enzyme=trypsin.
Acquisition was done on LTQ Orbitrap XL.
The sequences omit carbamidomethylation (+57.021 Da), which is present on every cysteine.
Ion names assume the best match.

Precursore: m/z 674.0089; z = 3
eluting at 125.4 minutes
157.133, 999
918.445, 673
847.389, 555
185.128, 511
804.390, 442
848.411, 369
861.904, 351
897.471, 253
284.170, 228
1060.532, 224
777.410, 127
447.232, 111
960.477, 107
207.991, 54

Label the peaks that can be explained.
284.170 = y2 +HK, 447.232 = y3 +Y, 847.389 = y7, 960.477 = y8 +L, 804.390 = y13(2+), 861.904 = y14(2+) +D, 918.445 = y15(2+) +L, 185.128 = b2 +AL, 897.471 = b8, 1060.532 = b9 +Y, 157.133 = a2

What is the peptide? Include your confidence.
1) ALLDARQEYLGDEVYHK [almost certain]

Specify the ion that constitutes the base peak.
m/z 157.133, ion a2, the first 2 residues (AL), charge 1+, minus CO.

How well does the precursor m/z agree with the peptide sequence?
The mass error is -0.6 ppm, as the calculated m/z is 674.0093.